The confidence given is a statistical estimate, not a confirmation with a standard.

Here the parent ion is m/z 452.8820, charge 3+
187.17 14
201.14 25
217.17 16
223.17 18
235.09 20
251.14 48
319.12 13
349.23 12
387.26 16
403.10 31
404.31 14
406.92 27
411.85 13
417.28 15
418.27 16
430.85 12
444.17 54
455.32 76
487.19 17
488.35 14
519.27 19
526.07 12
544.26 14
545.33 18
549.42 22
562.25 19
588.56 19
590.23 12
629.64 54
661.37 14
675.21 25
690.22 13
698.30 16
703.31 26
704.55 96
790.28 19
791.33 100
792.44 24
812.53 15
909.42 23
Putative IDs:
- VC(cam)STPHIQDGSR (confidence 0.99)
Modified residues: carbamidomethylation on C2
Elemental formula: C54H89N19O20S
Monoisotopic mass: 1355.6252 Da
Precursor mass error: -0.8 ppm
Backbone bonds with an ion: 7 of 11
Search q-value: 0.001
Organism: Mus musculus
Order taken from the database: S3-T4, Q8-D9, G10-R12
Peak identities:
455.32 → y8++
629.64 → y11++
406.92 → y7++
675.21 → y6
909.42 → y8
549.42 → y10++
562.25 → y5
812.53 → y7
544.26 → y5-H2O
319.12 → y3

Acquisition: The sample is from Mus musculus. Sample conditions: material: oncogene-expressing (E1A, HRas G12V) mouse embryonic fibroblasts; genotype: Rnf144b knockdown (shRNA); medium: DMEM with 10% FBS. The digesting enzyme was trypsin. For these measurements the instrument was Orbitrap Eclipse and fragmentation was done by HCD. Fragment masses are of low resolution, good to about 0.5 m/z.